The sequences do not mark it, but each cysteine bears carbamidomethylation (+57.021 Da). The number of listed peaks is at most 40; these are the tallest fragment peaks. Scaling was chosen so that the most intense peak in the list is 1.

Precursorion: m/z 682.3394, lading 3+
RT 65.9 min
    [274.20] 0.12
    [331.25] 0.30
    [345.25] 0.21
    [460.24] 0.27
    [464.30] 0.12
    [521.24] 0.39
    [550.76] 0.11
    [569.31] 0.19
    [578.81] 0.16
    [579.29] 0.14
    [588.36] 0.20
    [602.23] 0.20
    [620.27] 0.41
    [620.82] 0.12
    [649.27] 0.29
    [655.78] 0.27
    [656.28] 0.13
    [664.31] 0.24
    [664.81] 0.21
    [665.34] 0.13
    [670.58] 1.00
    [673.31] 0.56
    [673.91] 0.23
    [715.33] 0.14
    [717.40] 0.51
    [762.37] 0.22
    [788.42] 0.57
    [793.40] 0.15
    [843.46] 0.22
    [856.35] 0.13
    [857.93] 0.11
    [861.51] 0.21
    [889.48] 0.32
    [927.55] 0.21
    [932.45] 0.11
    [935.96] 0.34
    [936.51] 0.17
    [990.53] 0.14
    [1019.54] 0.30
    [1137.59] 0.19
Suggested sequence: DALKEDALAQTTAEQEGVR, probability 0.99
PTMs: none
Molecular formula: C84H141N25O34
Calculated monoisotopic mass: 2044.0073 Da
Precursor mass error: -5.3 ppm
Matched intensity: 44%
Bonds covered: 11 of 18
Protein match: indole-3-glycerol-phosphate synthase (AB1Y20_003223, A0AB34JD35)
Residues: 173-191
Taxon: Prymnesium parvum
Measured neutral mass: 2043.996 Da
Order not shown by the fragments: D1-L8
Marked peaks:
    [274.20] 0.12 = y2
    [331.25] 0.30 = y3
    [345.25] 0.21 = ?
    [460.24] 0.27 = y4
    [464.30] 0.12 = b9++
    [521.24] 0.39 = ?
    [550.76] 0.11 = y10-H2O++
    [569.31] 0.19 = ?
    [578.81] 0.16 = b11++
    [579.29] 0.14 = ?
    [588.36] 0.20 = y5
    [602.23] 0.20 = ?
    [620.27] 0.41 = y17+++ or b12-H2O++
    [620.82] 0.12 = ?
    [649.27] 0.29 = ?
    [655.78] 0.27 = ?
    [656.28] 0.13 = ?
    [664.31] 0.24 = ?
    [664.81] 0.21 = b13++
    [665.34] 0.13 = ?
    [670.58] 1.00 = ?
    [673.31] 0.56 = ?
    [673.91] 0.23 = ?
    [715.33] 0.14 = ?
    [717.40] 0.51 = y6
    [762.37] 0.22 = ?
    [788.42] 0.57 = y7
    [793.40] 0.15 = b15++
    [843.46] 0.22 = ?
    [856.35] 0.13 = b8
    [857.93] 0.11 = b16++
    [861.51] 0.21 = ?
    [889.48] 0.32 = y8
    [927.55] 0.21 = b9
    [932.45] 0.11 = ?
    [935.96] 0.34 = b18++
    [936.51] 0.17 = ?
    [990.53] 0.14 = y9
    [1019.54] 0.30 = ?
    [1137.59] 0.19 = ?

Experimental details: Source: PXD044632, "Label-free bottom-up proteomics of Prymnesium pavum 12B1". The sample was sourced from Prymnesium parvum. Conditions of this sample: strain: 12B1; material: lyophilized cell pellet; extract: tryptic peptides (urea/SDS lysate). The proteins were cleaved with trypsin. Measured on Orbitrap Fusion (CID). MS2 resolution: low (0.5 m/z tolerance).